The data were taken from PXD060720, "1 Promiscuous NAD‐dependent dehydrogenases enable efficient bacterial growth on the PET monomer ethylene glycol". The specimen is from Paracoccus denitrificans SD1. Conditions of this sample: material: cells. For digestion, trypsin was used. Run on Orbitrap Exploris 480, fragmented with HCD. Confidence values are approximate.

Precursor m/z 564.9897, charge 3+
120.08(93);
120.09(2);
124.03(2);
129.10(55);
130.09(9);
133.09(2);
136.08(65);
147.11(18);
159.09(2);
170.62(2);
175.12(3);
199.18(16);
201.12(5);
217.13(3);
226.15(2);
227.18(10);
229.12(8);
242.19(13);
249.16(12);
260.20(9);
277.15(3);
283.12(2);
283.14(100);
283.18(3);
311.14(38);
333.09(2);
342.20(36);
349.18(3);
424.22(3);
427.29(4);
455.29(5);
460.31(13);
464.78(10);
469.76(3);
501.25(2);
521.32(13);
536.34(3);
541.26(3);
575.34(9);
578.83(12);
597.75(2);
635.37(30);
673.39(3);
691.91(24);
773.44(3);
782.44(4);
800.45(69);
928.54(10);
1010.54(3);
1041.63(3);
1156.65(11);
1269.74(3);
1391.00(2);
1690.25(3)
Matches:
1. FYILDLKPQN[Deamidated]SLIK (confident)
Mods: deamidation on N10; Calculated monoisotopic mass: 1691.9498 Da; Precursor error: -1.5 ppm; Source protein: Poly(R)-hydroxyalkanoic acid synthase, class I (Pden_0958, A1B0M5); Location: 444-457; Species: Paracoccus denitrificans
Fragment assignments: 120.08 -> imm F, 129.10 -> y(1)-18, 130.09 -> y(1)-17, 136.08 -> imm Y, 147.11 -> y(1), 199.18 -> int. IL-28, 201.12 -> int. SL, 226.15 -> int. KP, 227.18 -> int. IL, 229.12 -> int. LD, 242.19 -> y(2)-18, 249.16 -> int. YI-28, 260.20 -> y(2), 277.15 -> int. YI, 283.14 -> a(2), 311.14 -> b(2), 342.20 -> int. ILD, 424.22 -> b(3), 455.29 -> int. ILDL, 460.31 -> y(4), 464.78 -> y(8)^2+, 521.32 -> y(9)^2+, 541.26 -> int. PQN[Deamidated]SL, 575.34 -> y(5), 578.83 -> y(10)^2+, 635.37 -> y(11)^2+, 691.91 -> y(12)^2+, 773.44 -> y(13)^2+, 782.44 -> y(7)-18, 800.45 -> y(7), 928.54 -> y(8), 1041.63 -> y(9), 1156.65 -> y(10), 1269.74 -> y(11)